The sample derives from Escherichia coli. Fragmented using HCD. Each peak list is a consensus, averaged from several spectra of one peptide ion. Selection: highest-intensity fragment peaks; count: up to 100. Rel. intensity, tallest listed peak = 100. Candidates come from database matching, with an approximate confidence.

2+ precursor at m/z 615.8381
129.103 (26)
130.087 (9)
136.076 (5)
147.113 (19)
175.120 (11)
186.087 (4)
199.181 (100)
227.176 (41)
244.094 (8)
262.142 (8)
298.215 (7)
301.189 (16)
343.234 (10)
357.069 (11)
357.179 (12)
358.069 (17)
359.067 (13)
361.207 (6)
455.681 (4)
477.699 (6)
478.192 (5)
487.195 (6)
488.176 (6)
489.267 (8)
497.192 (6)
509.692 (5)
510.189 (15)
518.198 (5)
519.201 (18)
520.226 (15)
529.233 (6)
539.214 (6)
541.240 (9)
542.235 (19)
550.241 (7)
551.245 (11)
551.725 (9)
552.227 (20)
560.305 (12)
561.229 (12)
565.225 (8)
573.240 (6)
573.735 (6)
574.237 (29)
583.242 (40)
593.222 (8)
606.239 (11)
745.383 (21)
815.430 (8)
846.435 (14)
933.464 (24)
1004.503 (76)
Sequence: LIASTGQAQVDK
Confidence in the match: almost certain, 99%
Mods: none
Calculated monoisotopic mass: 1229.6616 Da
Intensity explained: 48%
Bonds covered: 9 of 11
Species: Escherichia coli
Order taken from the database: G6-Q7
Interpreted peaks: 129.103 -> y1-H2O, 130.087 -> y1-NH3, 147.113 -> y1, 186.087 -> internal-GQ, 199.181 -> a2, 227.176 -> b2, 262.142 -> y2, 298.215 -> b3, 361.207 -> y3, 489.267 -> y4, 560.305 -> y5, 745.383 -> y7, 846.435 -> y8, 933.464 -> y9, 1004.503 -> y10